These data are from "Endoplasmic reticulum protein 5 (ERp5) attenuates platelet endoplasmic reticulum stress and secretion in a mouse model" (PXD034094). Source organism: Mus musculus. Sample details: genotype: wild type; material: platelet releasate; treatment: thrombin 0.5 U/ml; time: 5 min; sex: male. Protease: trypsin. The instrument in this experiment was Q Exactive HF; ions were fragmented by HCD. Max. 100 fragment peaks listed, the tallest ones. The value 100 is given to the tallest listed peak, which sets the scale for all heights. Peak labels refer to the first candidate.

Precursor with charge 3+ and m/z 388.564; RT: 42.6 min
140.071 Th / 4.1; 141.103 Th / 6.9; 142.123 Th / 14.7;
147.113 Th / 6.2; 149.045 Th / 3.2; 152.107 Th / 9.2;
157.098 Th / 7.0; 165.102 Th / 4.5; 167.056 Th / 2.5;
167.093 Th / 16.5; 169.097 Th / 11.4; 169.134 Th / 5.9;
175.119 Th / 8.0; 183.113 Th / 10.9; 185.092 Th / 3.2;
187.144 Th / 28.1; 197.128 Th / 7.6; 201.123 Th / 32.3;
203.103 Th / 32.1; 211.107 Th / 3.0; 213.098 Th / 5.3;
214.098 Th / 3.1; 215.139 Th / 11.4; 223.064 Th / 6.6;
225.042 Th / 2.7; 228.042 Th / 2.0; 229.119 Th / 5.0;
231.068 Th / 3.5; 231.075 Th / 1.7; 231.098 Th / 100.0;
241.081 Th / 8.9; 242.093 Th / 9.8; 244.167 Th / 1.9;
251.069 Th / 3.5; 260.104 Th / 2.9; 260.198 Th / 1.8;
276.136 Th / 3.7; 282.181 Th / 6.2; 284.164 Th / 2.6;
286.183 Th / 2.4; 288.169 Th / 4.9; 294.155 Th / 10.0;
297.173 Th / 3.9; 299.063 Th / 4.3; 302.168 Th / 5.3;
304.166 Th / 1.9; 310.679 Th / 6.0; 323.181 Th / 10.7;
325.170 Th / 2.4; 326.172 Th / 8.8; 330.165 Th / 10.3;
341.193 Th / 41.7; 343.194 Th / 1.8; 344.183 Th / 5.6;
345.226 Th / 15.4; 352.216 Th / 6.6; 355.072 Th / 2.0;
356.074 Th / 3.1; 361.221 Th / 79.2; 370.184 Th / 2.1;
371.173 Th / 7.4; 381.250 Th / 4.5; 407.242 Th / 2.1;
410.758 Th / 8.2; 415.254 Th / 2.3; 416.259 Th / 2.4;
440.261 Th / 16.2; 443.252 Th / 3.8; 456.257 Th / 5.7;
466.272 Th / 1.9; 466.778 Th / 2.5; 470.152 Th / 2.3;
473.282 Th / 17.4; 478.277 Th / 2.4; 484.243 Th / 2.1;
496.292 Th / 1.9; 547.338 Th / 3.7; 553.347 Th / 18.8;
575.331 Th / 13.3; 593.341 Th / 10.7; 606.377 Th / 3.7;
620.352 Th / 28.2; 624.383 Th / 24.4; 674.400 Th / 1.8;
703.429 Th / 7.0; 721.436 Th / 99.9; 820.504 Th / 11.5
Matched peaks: 141.103 is internal-PA-CO, 147.113 is y1, 169.097 is internal-PA, 187.144 is a2, 197.128 is b2-H2O, 201.123 is internal-EV-CO, 203.103 is internal-TE-CO, 211.107 is internal-EV-H2O, 215.139 is b2, 229.119 is internal-EV, 231.098 is internal-TE, 282.181 is internal-PAL, 294.155 is internal-VH[+57.0215], 323.181 is y2-H2O, 326.172 is b3-H2O, 330.165 is internal-TEV, 341.193 is y2, 344.183 is b3, 361.221 is y6 2+, 381.250 is internal-VPAL, 407.242 is internal-LVH[+57.0215], 410.758 is y7 2+, 415.254 is a4, 440.261 is y3, 443.252 is b4, 466.272 is y8-H2O 2+, 478.277 is internal-ALVH[+57.0215], 553.347 is y4, 575.331 is internal-PALVH[+57.0215], 624.383 is y5, 721.436 is y6, 820.504 is y7
Putative IDs:
- LTEVPALVH[+57.0215]K (prob. 90%)
Chemical formula: C53H90N14O15 | Monoisotopic mass: 1162.6710 Da | Bond coverage: 8 of 9 | From protein: Pregnancy zone protein (Pzp, Q61838) | Position in protein: 899-908 | Organism: Mus musculus | Observed mass: 1162.670 Da | Residues whose order the peaks leave open: L1-T2